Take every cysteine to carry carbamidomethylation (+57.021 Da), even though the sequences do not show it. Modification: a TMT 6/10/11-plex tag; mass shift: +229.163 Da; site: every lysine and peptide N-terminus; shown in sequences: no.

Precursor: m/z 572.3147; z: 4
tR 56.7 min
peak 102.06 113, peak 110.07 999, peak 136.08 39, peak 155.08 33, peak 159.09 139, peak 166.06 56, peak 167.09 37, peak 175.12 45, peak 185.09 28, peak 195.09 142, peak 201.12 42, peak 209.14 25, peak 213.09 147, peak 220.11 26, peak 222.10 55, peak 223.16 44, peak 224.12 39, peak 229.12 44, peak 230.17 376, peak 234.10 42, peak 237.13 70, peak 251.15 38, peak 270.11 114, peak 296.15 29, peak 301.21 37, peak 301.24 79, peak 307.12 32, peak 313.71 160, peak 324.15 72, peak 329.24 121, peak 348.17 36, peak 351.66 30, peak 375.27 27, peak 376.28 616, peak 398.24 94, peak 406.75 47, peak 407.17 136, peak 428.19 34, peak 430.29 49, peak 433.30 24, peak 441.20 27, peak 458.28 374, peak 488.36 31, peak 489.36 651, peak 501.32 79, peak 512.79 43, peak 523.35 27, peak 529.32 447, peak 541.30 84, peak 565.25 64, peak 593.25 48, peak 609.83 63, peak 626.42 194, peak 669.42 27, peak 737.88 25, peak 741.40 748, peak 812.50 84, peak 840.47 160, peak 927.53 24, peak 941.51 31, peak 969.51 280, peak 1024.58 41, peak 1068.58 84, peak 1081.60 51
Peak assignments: 376.28 (y1 +K), 489.36 (y2 +L), 626.42 (y3 +H), 313.71 (y3^2), 812.50 (y4 +W), 406.75 (y4^2), 927.53 (y5 +D), 1024.58 (y6 +P), 512.79 (y6^2), 1081.60 (y7 +G), 541.30 (y7^2), 609.83 (y8^2 +H), 329.24 (b1 +V), 458.28 (b2 +E), 529.32 (b3 +A), 741.40 (b5 +PD), 840.47 (b6 +V), 969.51 (b7 +E), 1068.58 (b8 +V), 737.88 (b12^2), 398.24 (y4-NH3^2), 301.24 (a1), 430.29 (a2), 501.32 (a3), 941.51 (a7), 155.08 (int. GP), 167.09 (int. HG-CO), 185.09 (int. PD-CO), 195.09 (int. HG), 201.12 (int. VE-CO), 209.14 (int. VH-CO), 213.09 (int. PD), 223.16 (int. HL-CO), 229.12 (int. VE), 237.13 (int. VH), 251.15 (int. HL), 270.11 (int. GPD), 296.15 (int. WH-CO), 324.15 (int. WH), 407.17 (int. HGPD), 441.20 (int. PDVE), 102.06 (immonium E), 110.07 (immonium H), 159.09 (immonium W), 230.17 (whole tag)
Rank 1: VEAPDVEVHGPDWHLK (0.99)
Theoretical neutral mass: 2285.2210 Da
Share of listed intensity explained: 91%
Protein: AHNAK nucleoprotein (Ahnak, E9Q616)
Organism: Mus musculus

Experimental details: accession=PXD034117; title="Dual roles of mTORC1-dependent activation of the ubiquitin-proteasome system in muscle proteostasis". Organism of origin: Mus musculus. The peptides result from digestion with trypsin. The peptides were measured on Q Exactive HF.